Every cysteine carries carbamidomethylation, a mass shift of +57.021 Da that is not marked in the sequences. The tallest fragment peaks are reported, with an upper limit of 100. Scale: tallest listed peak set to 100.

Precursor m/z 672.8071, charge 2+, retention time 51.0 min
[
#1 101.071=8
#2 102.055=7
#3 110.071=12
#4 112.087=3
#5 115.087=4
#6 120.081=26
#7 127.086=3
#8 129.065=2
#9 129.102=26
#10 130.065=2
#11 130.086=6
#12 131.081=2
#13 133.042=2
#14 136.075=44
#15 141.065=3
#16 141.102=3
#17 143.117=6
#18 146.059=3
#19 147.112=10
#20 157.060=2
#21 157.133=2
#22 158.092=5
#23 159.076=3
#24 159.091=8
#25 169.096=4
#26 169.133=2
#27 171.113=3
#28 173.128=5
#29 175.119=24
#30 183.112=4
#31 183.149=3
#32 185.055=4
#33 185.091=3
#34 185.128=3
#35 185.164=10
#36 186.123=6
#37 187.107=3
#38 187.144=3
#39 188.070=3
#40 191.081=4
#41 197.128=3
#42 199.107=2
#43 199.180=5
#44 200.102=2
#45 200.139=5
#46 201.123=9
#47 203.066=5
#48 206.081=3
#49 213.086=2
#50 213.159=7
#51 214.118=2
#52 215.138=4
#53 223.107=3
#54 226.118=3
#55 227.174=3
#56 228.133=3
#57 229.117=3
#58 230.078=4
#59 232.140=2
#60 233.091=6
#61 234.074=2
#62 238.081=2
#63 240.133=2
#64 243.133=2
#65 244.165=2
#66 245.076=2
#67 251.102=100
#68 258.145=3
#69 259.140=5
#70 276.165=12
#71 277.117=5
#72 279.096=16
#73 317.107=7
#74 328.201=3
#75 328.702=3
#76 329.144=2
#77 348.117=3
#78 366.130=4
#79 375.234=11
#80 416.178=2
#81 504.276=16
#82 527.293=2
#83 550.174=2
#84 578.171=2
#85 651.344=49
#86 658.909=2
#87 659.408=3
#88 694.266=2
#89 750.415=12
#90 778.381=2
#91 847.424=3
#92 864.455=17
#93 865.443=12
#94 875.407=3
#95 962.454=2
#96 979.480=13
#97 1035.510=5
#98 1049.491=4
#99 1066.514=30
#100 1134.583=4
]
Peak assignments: 175.119 y1, 276.165 y2, 375.234 y3, 504.276 y4, 651.344 y5, 750.415 y6, 864.455 y7, 979.480 y8, 1066.514 y9, 279.096 b2, 366.130 b3, 694.266 b6, 158.092 y1-NH3, 259.140 y2-NH3, 847.424 y7-NH3, 962.454 y8-NH3, 1049.491 y9-NH3, 348.117 b3-H2O, 578.171 b5-NH3, 251.102 a2, 173.128 internal VT-CO, 183.112 internal VT-H2O, 185.055 internal SD-H2O, 186.123 internal NV-CO, 201.123 internal VT, 203.066 internal SD, 214.118 internal NV, 229.117 internal EV, 230.078 internal DN, 277.117 internal FE, 317.107 internal SDN, 329.144 internal DNV, 416.178 internal SDNV, 102.055 immonium E, 112.087 immonium R-NH3, 120.081 immonium F, 136.075 immonium Y
Match: DYSDNVFEVTR
How sure: 99%
Chemical formula: C58H85N15O22
Calculated mass: 1343.5994 Da
Mass error: +0.2 ppm
Share of listed intensity explained: 64%
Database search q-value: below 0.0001
From protein: Cation efflux protein cytoplasmic domain-containing protein (PTTT1_LOCUS55249, A0A8J9U0V6)
Organism: Phaeodactylum tricornutum

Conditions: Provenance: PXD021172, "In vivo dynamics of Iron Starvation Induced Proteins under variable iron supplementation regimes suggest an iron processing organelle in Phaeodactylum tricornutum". Source species: Phaeodactylum tricornutum. The sample: material: cells. Digest: trypsin. Spectra from Q Exactive Plus.